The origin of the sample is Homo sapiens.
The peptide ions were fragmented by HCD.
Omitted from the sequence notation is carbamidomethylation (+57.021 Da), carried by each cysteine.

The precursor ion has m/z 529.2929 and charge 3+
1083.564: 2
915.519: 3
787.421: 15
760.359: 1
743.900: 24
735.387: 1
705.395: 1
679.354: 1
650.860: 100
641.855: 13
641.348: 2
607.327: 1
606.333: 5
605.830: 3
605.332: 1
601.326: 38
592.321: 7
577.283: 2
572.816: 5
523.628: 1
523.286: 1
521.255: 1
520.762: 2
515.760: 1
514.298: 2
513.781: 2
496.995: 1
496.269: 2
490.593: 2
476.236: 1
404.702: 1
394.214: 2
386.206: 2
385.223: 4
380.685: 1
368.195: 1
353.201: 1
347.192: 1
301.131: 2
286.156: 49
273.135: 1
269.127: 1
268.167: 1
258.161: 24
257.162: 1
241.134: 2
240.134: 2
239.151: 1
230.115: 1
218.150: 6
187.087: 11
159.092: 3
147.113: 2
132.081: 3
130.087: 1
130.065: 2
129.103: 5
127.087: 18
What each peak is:
147.113 → y1 +K
218.150 → y2 +A
347.192 → y3 +E
476.236 → y4 +E
577.283 → y5 +T
787.421 → y7 +PL
394.214 → y7++
915.519 → y8 +K
572.816 → y10++ +TQ
601.326 → y11++ +G
650.860 → y12++ +V
743.900 → y13++ +W
496.269 → y13+++
286.156 → b2 +VW
385.223 → b3 +V
129.103 → y1-H2O
130.087 → y1-NH3
513.781 → y9-NH3++
592.321 → y11-H2O++
641.855 → y12-H2O++
735.387 → y13-NH3++
258.161 → a2
523.286 → prec-H2O+++
230.115 → internal TQ
257.162 → internal QK
386.206 → internal VGTQ
159.092 → imm(W)
Proposed sequence: VWVGTQKPLTEEAK
P(correct): 0.99
Modified residues: none
Formula: C72H116N18O22
Precursor mass error: +3.6 ppm
Source protein: E-selectin (SELE, P16581)
Taxon: Homo sapiens
Neutral mass: 1584.857 Da